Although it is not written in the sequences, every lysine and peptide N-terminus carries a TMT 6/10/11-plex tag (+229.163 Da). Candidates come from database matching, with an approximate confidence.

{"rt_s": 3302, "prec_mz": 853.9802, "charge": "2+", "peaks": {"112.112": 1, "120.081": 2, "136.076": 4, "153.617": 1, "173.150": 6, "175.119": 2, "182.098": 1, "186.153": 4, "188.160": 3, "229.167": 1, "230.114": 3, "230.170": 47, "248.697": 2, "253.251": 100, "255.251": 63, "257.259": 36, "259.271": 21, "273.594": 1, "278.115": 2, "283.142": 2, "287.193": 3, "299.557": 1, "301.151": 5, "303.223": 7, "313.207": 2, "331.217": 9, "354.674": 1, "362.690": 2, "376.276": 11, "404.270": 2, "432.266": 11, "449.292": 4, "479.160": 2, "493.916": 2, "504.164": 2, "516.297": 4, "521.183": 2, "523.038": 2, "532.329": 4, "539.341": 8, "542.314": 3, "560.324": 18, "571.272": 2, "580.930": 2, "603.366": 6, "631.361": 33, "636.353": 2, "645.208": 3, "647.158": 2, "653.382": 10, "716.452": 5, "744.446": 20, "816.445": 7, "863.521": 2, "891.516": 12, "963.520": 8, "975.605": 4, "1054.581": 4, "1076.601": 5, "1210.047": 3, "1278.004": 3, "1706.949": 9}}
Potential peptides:
* TTQALFYNYK (0.99)
PTMs: only the fixed ones | Precursor error: +0.8 ppm | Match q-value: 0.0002 | Source protein: ATP citrate synthase (KIW84_014433, A0A9D5BMQ5) | Organism: Pisum sativum | Neutral mass: 1705.946 Da | Residues the ladder does not order: none
Fragment matches: y1 = 376.276 | y2 = 539.341 | y3 = 653.382 | y4 = 816.445 | y5 = 963.520 | y6 = 1076.601 | b1 = 331.217 | b2 = 432.266 | b3 = 560.324 | b4 = 631.361 | b5 = 744.446 | b6 = 891.516 | b7 = 1054.581 | y3-17 = 636.353 | b3-18 = 542.314 | a1 = 303.223 | a2 = 404.270 | a3 = 532.329 | a4 = 603.366 | a5 = 716.452 | a6 = 863.521 | prec = 1706.949 | internal-TQA-18 = 283.142 | internal-TQA = 301.151 | imm. F = 120.081 | imm. Y = 136.076 | tag ion = 230.170

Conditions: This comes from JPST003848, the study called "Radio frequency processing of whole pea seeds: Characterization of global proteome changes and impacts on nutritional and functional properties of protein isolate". Sample organism: Lathyrus oleraceus subsp. oleraceus. Experimental condition: material: seed protein isolate. Digested with trypsin. Instrument for these spectra: Q Exactive.